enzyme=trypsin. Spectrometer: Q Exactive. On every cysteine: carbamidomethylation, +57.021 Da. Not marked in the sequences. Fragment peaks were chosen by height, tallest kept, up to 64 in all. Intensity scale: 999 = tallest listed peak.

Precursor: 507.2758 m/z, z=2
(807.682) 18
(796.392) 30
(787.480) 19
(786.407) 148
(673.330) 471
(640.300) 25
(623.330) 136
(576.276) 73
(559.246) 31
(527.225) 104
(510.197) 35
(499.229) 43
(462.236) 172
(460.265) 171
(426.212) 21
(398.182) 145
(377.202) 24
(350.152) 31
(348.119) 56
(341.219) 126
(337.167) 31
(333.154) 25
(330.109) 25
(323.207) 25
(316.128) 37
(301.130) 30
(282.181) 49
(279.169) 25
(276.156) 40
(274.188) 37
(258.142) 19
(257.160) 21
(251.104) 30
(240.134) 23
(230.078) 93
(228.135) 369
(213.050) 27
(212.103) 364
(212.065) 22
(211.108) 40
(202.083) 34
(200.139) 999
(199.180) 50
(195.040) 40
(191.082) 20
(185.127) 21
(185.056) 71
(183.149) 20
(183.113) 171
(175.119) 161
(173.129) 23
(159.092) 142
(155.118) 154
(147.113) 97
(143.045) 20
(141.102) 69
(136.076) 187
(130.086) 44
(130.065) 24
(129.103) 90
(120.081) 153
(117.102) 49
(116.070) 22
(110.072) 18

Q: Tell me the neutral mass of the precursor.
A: 1012.537 Da, the result of (m/z minus 1.00728) times 2.

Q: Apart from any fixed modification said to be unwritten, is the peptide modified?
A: No reportable modification.

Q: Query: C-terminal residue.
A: Lysine, K.

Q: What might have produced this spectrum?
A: NLIPNWEK
ID confidence: near certain, 99%

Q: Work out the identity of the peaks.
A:
147.113,y(1)
276.156,y(2)
462.236,y(3)
576.276,y(4)
673.330,y(5)
337.167,y(5)(2+)
786.407,y(6)
228.135,b(2)
341.219,b(3)
129.103,y(1)-H2O
130.086,y(1)-NH3
258.142,y(2)-H2O
559.246,y(4)-NH3
211.108,b(2)-NH3
323.207,b(3)-H2O
200.139,a(2)
212.103,PN internal
301.130,NW internal
316.128,WE internal
398.182,PNW internal
527.225,PNWE internal
159.092,Imm-W

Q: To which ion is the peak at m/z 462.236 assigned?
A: m/z 462.236, ion y(3), the last 3 residues (WEK), charge 1+.